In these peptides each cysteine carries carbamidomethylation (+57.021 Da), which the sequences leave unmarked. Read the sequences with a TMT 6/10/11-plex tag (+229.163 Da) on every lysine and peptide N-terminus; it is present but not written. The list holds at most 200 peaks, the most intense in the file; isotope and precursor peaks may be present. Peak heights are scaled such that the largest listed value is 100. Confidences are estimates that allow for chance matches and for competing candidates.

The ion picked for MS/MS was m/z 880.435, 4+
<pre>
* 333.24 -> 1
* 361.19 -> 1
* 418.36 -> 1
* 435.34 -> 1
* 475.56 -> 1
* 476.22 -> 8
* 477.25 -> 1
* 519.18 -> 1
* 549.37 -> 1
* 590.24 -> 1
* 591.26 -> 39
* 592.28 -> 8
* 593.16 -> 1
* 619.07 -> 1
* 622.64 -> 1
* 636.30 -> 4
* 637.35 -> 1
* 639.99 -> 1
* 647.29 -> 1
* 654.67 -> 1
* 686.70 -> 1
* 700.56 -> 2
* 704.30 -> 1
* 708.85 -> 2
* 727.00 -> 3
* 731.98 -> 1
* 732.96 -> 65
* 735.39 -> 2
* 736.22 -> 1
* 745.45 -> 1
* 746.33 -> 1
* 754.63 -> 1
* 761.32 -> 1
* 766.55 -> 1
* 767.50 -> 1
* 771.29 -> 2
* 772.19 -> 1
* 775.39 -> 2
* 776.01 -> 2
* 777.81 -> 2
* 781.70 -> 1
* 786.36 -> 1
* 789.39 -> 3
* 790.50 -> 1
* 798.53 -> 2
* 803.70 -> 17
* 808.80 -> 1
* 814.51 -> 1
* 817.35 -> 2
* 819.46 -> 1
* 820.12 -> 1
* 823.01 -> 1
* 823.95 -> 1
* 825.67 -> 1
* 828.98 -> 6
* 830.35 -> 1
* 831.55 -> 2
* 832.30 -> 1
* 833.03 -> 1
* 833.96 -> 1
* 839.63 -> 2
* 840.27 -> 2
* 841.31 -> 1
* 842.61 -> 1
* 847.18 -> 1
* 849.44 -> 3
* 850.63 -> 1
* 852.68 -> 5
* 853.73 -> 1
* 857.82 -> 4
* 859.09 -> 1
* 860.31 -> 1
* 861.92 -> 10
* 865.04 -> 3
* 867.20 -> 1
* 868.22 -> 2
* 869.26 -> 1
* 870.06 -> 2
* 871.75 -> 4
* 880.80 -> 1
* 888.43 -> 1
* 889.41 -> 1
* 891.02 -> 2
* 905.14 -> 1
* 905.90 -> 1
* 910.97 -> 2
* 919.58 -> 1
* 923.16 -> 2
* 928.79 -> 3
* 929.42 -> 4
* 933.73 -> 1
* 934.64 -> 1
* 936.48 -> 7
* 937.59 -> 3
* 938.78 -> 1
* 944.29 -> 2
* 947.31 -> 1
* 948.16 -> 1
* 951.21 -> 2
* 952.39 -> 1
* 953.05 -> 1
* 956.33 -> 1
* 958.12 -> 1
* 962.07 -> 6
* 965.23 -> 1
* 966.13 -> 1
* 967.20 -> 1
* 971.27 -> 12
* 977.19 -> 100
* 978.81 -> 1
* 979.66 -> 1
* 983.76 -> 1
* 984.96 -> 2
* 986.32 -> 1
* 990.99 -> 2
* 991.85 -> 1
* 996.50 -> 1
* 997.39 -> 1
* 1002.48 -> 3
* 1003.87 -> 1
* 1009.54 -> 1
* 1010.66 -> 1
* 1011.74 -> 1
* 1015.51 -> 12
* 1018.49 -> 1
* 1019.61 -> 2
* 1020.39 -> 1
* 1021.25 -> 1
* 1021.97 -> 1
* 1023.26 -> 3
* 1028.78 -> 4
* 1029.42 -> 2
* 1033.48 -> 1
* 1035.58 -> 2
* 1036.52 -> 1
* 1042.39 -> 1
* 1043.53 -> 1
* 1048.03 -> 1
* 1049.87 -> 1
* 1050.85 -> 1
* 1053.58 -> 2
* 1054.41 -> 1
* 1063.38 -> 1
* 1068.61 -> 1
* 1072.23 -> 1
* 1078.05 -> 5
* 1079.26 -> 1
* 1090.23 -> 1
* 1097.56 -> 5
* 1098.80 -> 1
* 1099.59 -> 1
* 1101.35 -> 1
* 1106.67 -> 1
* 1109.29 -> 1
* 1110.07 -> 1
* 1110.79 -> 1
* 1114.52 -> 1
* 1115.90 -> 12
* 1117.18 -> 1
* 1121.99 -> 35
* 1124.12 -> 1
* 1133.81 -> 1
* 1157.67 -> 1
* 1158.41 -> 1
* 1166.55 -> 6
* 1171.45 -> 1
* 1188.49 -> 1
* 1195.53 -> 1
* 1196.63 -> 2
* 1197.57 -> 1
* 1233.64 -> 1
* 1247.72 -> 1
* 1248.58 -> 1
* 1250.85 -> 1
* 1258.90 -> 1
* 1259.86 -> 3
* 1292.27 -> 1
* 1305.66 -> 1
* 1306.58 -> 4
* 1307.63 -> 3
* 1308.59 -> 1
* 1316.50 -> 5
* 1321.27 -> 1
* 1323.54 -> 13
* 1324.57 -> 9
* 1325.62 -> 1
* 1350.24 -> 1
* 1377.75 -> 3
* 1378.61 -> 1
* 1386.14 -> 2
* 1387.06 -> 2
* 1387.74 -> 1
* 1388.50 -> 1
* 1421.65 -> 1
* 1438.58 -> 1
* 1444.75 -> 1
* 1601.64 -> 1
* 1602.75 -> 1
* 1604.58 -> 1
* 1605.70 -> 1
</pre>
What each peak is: b2 476.22 | b2 M+1 477.25 | b3 591.26 | b3 M+1 592.28 | y5 636.30 | y5 M+1 637.35 | b14+++ 732.96 | b5 789.39 | b5 M+1 790.50 | y7 849.44 | y7 M+1 850.63 | b17+++ 861.92 | y8 936.48 | y8 M+1 937.59 | y22-NH3+++ or y22-H2O+++ 971.27 | y22+++ 977.19 | b7 1002.48 | y23+++ 1015.51 | y9 1035.58 | y9 M+1 1036.52 | b24+++ 1115.90 | y17++ 1166.55 | y11-NH3 1306.58 | y11-NH3 M+1 1307.63 | y11 1323.54 | y11 M+1 1324.57
Assignment: MDDPTVNWSKERYDQCVSNVSNFLR
Confidence: 0.99
Modified residues: only the fixed ones
Calculated mass: 3517.7124 Da
Cleavages seen: 11 of 24
From protein: Eukaryotic peptide chain release factor GTP-binding subunit (SUP35, P05453)
Species: Saccharomyces cerevisiae

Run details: In terms of species, the sample is from Saccharomyces cerevisiae. The sample: run type: fraction series; method: TMT 2-plex, multinotch SPS-MS3, Orbitrap Fusion; fraction: super-fraction 7. Fragments were measured at unit resolution, so match them within 0.5 m/z.